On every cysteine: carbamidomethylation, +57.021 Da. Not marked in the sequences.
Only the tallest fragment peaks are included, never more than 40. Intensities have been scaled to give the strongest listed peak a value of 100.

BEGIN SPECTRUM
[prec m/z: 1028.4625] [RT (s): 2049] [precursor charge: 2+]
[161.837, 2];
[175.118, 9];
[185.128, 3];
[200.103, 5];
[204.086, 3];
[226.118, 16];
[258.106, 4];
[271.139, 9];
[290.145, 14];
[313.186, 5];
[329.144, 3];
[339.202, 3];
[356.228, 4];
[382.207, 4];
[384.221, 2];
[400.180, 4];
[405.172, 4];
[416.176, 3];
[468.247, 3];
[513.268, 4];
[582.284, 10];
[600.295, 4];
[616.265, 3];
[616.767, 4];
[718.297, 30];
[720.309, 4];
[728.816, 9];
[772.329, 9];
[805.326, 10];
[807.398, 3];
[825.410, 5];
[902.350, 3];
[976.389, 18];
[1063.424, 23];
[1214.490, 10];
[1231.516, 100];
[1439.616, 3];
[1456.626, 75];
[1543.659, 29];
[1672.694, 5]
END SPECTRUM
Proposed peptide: LAAGAESPQPASGNSPSEDDR
ID confidence: 99%
Modified residues: none | Calculated mass: 2054.9141 Da | Mass error: -1.8 ppm | Source protein: Protein kinase C epsilon type (Prkce, P16054) | Species: Mus musculus | Observed mass: 2054.910 Da | Residues the ladder does not order: L1-A2, A3-G4, P8-Q9, P10-A11, G13-N14, P16-E18
Ion assignments:
y1	175.118
b2	185.128
AAG internal	200.103
PQ internal	226.118
GAE internal	258.106
AAGA internal	271.139
y2	290.145
b4	313.186
AGAE internal	329.144
a5	356.228
b5	384.221
y3	405.172
b6	513.268
b7-H2O	582.284
b7	600.295
y12(2+)	616.265
y12(2+) isotope	616.767
y6	718.297
y14-NH3(2+)	720.309
y14(2+)	728.816
y15(2+)	772.329
y7	805.326
b9-H2O	807.398
b9	825.410
y8-NH3	902.350
y9	976.389
y10	1063.424
y12-NH3	1214.490
y12	1231.516
y14-NH3	1439.616
y14	1456.626
y15	1543.659
y16	1672.694

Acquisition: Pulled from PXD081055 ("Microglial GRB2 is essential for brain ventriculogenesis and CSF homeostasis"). Species of origin: Mus musculus. The sample: material: whole brain; genotype: wild type (Grb2 fl/fl control). The protease here was trypsin. Instrument: Q Exactive Plus (fragmentation by HCD).